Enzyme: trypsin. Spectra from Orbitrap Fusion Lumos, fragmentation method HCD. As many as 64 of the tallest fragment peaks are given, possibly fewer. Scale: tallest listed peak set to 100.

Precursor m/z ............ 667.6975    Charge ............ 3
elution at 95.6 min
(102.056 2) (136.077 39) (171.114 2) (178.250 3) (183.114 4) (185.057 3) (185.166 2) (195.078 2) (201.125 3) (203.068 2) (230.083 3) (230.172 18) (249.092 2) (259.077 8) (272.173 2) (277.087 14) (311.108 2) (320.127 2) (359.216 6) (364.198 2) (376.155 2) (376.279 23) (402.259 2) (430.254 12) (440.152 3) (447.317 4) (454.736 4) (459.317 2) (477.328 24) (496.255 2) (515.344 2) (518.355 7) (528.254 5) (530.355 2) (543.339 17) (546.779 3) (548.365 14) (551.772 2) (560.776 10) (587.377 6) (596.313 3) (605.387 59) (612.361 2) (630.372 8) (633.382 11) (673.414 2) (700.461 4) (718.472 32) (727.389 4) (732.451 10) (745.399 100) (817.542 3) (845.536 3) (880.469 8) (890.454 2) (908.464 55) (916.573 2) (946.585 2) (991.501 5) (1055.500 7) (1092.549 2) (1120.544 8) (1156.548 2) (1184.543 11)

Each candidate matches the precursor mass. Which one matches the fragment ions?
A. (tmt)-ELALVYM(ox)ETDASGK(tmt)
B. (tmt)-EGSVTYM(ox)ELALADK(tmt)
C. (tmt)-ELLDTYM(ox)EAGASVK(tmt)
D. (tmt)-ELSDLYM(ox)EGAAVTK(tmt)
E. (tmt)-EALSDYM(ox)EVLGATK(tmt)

Answer: E
How many b and y ions match? 3 for A, 2 for B, 2 for C, 4 for D and 15 for E.

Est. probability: 99%
Matched peaks: 376.279 is y1, 477.328 is y2, 548.365 is y3, 605.387 is y4, 718.472 is y5, 817.542 is y6, 946.585 is y7, 359.216 is b1, 430.254 is b2, 543.339 is b3, 630.372 is b4, 745.399 is b5, 908.464 is b6, 1055.500 is b7, 1184.543 is b8, 459.317 is y2-H2O, 530.355 is y3-H2O, 587.377 is y4-H2O, 700.461 is y5-H2O, 612.361 is b4-H2O, 727.389 is b5-H2O, 890.454 is b6-H2O, 991.501 is b7-CH4SO, 1120.544 is b8-CH4SO, 402.259 is a2, 515.344 is a3, 880.469 is a6, 1156.548 is a8, 171.114 is internal-LG, 183.114 is internal-LS-H2O, 185.057 is internal-SD-H2O, 201.125 is internal-LS, 203.068 is internal-SD, 249.092 is internal-M(ox)E-CO, 259.077 is internal-M(ox)E-H2O, 277.087 is internal-M(ox)E, 311.108 is internal-YM(ox), 376.155 is internal-M(ox)EV, 440.152 is internal-YM(ox)E, 102.056 is Imm-E, 136.077 is Imm-Y, 230.172 is cleaved tag